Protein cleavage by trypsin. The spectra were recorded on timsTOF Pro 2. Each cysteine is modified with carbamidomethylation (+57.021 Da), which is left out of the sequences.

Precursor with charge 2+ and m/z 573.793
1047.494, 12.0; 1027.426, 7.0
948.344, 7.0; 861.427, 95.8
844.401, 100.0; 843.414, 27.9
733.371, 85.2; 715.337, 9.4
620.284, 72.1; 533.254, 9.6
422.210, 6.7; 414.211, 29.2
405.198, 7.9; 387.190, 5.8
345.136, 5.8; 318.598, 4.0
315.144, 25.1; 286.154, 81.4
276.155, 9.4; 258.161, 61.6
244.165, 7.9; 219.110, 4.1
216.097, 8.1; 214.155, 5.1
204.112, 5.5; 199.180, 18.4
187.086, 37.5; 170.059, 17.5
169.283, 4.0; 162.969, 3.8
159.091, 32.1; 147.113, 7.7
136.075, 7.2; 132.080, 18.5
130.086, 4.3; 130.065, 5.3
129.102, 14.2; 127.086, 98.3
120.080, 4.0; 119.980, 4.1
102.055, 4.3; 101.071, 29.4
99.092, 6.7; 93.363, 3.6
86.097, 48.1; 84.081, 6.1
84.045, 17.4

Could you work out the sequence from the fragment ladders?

At charge 2+, a precursor m/z of 573.793 gives a neutral mass of 1145.571 Da.

Take water plus a proton (19.018) as the start and read the y series from the C-terminus:
y1 147.113: +128.095 = K
y2 276.155: +129.042 = E
y3 405.198: +129.043 = E
y4 533.254: +128.056 = Q
y5 620.284: +87.030 = S
y6 733.371: +113.087 = L/I
y7 861.427: +128.056 = Q
y8 1047.494: +186.067 = W
How far from the last y ion to MH+? 99.08 = V

Beginning at a proton (1.007), read the b ions from the N-terminus:
b2 286.154: +285.147 = a mass that would fit E + R, or V + W
b3 414.211: +128.057 = Q

We match the spectrum to VWQISQEEK, calculated mass 1145.572 Da. The steps do not tell L from I, so the letters chosen there are not shown by the ladders.

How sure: 0.99
Identified fragments:
ion	m/z
immonium E-18	84.05
immonium K-17	84.08
immonium L/I	86.10
immonium Q	101.07
immonium E	102.06
y1-18	129.10
y1-17	130.09
y1	147.11
immonium W	159.09
int. SQ	216.10
a2	258.16
y2	276.16
b2	286.15
int. WQ	315.14
y3-18	387.19
y3	405.20
b3	414.21
y7-18^2	422.21
y4	533.25
y5	620.28
y6	733.37
y7-18	843.41
y7-17	844.40
y7	861.43
y8	1047.49